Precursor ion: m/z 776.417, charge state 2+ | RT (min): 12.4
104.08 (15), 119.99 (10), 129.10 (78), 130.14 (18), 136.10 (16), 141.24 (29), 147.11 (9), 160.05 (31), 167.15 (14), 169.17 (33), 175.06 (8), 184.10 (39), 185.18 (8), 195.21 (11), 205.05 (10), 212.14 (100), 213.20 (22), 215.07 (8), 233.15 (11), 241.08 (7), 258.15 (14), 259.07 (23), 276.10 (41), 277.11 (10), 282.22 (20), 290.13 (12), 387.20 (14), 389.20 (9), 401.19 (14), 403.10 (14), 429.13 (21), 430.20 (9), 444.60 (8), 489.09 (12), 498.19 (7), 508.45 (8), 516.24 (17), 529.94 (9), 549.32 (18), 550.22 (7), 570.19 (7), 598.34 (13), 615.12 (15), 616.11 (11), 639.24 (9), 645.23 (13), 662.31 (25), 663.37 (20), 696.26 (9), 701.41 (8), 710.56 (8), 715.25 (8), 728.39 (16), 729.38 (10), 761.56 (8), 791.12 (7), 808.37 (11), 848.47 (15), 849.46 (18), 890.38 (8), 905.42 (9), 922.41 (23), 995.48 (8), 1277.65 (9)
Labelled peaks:
- 129.10: y1-H2O
- 276.10: b2
- 662.31: y5
- 259.07: b2-NH3
- 549.32: y4
- 848.47: y7
- 258.15: b2-H2O
- 645.23: y5-NH3
- 147.11: y1
- 389.20: y3
- 995.48: y8
- 761.56: y6
- 890.38: b8
- 550.22: y4 iso1
- 498.19: y8++
- 791.12: b7
Candidate: M(ox)KPALFSVLC(cam)EIK
Assignment confidence: 99%
Calculated monoisotopic mass: 1550.8201 Da
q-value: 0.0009
Residues the ladder does not order: M1-K2, P3-L5, E11-I12

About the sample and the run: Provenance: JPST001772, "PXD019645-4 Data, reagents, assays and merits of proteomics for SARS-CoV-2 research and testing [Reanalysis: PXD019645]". Cleavage enzyme: trypsin. Data acquired on Orbitrap Fusion Lumos. Fragment m/z values are accurate only to about 0.5.